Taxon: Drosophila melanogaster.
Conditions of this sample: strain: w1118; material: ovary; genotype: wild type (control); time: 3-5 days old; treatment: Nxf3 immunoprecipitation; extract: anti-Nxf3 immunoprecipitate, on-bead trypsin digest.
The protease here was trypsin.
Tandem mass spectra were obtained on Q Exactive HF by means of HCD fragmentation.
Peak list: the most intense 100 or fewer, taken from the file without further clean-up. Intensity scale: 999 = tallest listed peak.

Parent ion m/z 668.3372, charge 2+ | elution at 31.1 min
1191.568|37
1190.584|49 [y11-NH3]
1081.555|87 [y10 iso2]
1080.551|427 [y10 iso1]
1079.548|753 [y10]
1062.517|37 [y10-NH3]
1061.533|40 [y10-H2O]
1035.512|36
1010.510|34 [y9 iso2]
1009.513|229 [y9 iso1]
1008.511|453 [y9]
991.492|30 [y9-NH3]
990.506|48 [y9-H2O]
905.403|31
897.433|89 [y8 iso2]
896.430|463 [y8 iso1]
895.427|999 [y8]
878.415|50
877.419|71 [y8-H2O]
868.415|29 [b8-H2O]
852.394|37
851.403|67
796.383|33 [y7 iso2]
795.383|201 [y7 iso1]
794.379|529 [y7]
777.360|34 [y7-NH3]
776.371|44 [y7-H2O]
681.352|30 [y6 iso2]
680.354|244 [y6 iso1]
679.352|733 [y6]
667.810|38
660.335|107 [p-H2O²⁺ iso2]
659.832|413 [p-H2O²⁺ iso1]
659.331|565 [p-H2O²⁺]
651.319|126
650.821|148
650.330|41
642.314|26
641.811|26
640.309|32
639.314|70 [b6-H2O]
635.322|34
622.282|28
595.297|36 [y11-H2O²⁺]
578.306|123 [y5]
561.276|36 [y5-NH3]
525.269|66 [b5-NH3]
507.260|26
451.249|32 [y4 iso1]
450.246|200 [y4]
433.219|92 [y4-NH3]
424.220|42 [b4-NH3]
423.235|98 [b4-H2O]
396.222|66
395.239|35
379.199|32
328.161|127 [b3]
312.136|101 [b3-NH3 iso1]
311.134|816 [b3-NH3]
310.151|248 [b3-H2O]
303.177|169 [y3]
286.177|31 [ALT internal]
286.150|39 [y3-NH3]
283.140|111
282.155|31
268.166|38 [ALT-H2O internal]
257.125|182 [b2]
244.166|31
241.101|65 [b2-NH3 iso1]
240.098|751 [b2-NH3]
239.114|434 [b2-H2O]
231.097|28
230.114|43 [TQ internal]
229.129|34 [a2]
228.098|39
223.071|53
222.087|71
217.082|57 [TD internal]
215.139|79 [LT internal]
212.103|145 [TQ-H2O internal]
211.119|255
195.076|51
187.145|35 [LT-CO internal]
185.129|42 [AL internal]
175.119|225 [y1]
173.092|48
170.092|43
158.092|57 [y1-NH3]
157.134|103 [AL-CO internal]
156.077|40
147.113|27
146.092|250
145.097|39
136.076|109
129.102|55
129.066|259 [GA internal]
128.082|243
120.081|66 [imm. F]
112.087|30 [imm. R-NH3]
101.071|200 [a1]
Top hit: QQALTDTQFGAR 0.99
Modifications: none | Calculated monoisotopic mass: 1334.6579 Da | Precursor error: +1.5 ppm | Matched intensity: 83% | Cleavages seen: 9 of 11 | Termini: one end was not made by the enzyme | Order taken from the database: G10-A11